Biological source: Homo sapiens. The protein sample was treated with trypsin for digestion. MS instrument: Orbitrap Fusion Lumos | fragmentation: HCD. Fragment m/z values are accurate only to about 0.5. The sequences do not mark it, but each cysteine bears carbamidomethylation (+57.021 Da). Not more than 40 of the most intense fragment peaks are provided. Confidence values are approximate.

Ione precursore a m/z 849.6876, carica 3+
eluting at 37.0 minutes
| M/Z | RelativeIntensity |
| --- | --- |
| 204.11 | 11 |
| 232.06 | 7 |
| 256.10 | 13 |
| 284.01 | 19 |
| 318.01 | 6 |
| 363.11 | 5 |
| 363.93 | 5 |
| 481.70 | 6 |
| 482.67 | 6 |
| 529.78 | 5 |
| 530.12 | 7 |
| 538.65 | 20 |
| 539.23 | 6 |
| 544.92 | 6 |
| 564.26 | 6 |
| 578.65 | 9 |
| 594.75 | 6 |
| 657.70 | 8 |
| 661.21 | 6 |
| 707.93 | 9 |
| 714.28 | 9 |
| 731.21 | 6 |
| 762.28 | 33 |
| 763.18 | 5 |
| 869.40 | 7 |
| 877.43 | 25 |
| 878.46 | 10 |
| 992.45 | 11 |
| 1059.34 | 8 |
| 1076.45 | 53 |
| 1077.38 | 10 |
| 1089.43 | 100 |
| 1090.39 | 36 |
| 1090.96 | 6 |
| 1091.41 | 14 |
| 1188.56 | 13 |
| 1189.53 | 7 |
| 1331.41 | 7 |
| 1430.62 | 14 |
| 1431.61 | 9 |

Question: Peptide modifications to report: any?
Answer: No, none.

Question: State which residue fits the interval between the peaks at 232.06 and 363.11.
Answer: They sit 131.05 apart, and that matches methionine (M) (residue mass 131.04).

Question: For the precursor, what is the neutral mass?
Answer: 2546.041 Da, where the mass equals 3 times (m/z − 1.00728).

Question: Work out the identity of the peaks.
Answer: y4 (661.21), y5 +T (762.28), y6 +D (877.43), y7 +D (992.45), y8 +P (1089.43), y9 +V (1188.56), y9 2+ (594.75), b2 +CA (232.06), b3 +M (363.11), b8 2+ (481.70), b9 +N (1076.45), b9 2+ (538.65), b5-H2O (530.12), b9-NH3 (1059.34), a2 (204.11), a12 (1430.62), b10-H2O 2+ or b10-NH3 2+ (578.65), y5 M+1 (763.18), y6 M+1 (878.46), b9 M+1 (1077.38), y8 M+1 (1090.39), y9 M+1 (1189.53)

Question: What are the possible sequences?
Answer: CAMNAREENPWVPDDTYYCR
P(correct): 0.99

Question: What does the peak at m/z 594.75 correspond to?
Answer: What appears at m/z 594.75 is y9 2+, namely the last 9 residues (VPDDTYYCR), charge 2+.

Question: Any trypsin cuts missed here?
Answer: After R6; 1 in total.